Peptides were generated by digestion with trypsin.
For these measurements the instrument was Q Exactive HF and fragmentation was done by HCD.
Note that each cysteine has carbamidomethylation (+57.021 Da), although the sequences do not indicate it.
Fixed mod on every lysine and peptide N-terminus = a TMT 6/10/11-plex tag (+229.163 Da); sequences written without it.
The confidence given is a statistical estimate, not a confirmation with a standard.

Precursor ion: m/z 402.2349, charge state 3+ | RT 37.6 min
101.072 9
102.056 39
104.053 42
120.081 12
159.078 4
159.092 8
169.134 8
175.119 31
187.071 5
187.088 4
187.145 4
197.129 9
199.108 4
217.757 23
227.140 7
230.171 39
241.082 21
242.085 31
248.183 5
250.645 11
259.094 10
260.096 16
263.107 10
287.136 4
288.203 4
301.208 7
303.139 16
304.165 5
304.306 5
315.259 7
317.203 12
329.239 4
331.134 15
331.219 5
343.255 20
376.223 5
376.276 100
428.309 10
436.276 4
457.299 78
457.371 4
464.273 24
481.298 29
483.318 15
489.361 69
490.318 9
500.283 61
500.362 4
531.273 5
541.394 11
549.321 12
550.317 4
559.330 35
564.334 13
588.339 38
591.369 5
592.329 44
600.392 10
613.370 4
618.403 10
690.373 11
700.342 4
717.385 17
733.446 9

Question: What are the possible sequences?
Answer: SFQLPVER
Match confidence: 98%
Next best: none in contention

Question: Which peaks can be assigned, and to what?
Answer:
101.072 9 imm Q
102.056 39 imm E
104.053 42 unassigned
120.081 12 imm F
159.078 4 unassigned
159.092 8 unassigned
169.134 8 unassigned
175.119 31 y1
187.071 5 unassigned
187.088 4 unassigned
187.145 4 unassigned
197.129 9 unassigned
199.108 4 unassigned
217.757 23 unassigned
227.140 7 unassigned
230.171 39 intact tag
241.082 21 unassigned
242.085 31 unassigned
248.183 5 unassigned
250.645 11 y4^2
259.094 10 unassigned
260.096 16 unassigned
263.107 10 unassigned
287.136 4 y2-NH3
288.203 4 unassigned
301.208 7 unassigned
303.139 16 unassigned
304.165 5 y2
304.306 5 unassigned
315.259 7 unassigned
317.203 12 b1
329.239 4 unassigned
331.134 15 unassigned
331.219 5 unassigned
343.255 20 unassigned
376.223 5 unassigned
376.276 100 unassigned
428.309 10 unassigned
436.276 4 a2
457.299 78 unassigned
457.371 4 unassigned
464.273 24 b2
481.298 29 unassigned
483.318 15 unassigned
489.361 69 unassigned
490.318 9 unassigned
500.283 61 y4
500.362 4 unassigned
531.273 5 unassigned
541.394 11 unassigned
549.321 12 unassigned
550.317 4 unassigned
559.330 35 unassigned
564.334 13 a3
588.339 38 unassigned
591.369 5 unassigned
592.329 44 b3
600.392 10 unassigned
613.370 4 y5
618.403 10 unassigned
690.373 11 unassigned
700.342 4 unassigned
717.385 17 unassigned
733.446 9 unassigned

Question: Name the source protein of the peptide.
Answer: Nidogen-1 (Nid1, P08460), residues 261 to 268; number of other genes with the same peptide: 1.

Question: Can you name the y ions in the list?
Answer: y1, y2, y4 and y5.

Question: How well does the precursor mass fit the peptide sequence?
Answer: The calculated m/z equals 402.2344; accordingly, the error equals +1.2 ppm.

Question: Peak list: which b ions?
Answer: b1, b2 and b3.